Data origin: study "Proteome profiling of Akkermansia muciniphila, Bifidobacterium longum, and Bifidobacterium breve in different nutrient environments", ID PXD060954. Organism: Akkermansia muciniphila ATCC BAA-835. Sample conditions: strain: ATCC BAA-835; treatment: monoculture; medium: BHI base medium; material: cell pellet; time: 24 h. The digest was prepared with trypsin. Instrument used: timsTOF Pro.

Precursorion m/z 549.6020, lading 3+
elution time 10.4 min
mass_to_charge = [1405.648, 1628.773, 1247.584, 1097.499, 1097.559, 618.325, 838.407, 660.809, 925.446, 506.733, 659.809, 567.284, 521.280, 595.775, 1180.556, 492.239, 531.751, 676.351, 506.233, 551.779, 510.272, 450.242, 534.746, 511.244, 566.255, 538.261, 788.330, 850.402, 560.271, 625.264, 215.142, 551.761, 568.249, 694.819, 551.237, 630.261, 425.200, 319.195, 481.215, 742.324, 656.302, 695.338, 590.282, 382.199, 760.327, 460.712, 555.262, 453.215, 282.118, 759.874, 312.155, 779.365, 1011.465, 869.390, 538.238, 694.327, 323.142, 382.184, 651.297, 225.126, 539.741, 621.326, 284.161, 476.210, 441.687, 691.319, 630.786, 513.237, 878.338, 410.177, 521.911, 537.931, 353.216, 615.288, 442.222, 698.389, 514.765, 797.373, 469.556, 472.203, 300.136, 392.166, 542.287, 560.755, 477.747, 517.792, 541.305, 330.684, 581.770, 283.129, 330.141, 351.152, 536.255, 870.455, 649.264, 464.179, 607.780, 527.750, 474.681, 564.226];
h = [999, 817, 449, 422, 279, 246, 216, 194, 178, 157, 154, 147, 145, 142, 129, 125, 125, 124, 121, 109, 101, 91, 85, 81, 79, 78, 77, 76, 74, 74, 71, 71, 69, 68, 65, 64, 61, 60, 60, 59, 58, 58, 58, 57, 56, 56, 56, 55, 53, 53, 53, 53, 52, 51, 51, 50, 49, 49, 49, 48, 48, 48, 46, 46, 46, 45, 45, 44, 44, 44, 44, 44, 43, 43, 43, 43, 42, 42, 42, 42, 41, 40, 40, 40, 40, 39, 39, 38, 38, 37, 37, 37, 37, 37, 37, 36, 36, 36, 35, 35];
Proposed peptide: QISAGAGHSGYPAMATK
Posterior probability: 99%
Next best: none in contention
Mods: none
Chemical formula: C70H111N21O23S
Monoisotopic mass: 1645.7882 Da
Cleavages seen: 13 of 16
Species: Akkermansia muciniphila
Observed mass: 1645.784 Da
Residues the ladder does not order: G10-Y11, A15-K17
Ions assigned: 1405.648 (y(15)), 1247.584 (y(13)), 618.325 (y(6)), 838.407 (y(8)), 925.446 (y(9)), 506.733 (b(11)-NH3++), 659.809 (y(14)++), 567.284 (b(7)-H2O), 521.280 (y(5)), 595.775 (y(12)++), 1180.556 (b(13)-NH3), 531.751 (y(10)++), 506.233 (b(11)-H2O++), 510.272 (b(6)-H2O), 450.242 (y(4)), 511.244 (b(6)-NH3), 560.271 (y(11)++), 551.761 (y(11)-NH3++), 694.819 (y(15)-NH3++), 425.200 (b(10)-NH3++), 319.195 (y(3)), 742.324 (b(16)-NH3++), 656.302 (b(14)-NH3++), 590.282 (b(13)-H2O++), 382.199 (y(7)-H2O++), 555.262 (b(12)-NH3++), 282.118 (int GHS), 759.874 (y(16)++), 312.155 (b(3)-NH3), 1011.465 (b(11)-H2O), 694.327 (y(15)-H2O++), 651.297 (y(14)-NH3++), 225.126 (b(2)-NH3), 691.319 (b(15)-H2O++), 615.288 (y(13)-H2O++), 300.136 (int PAM)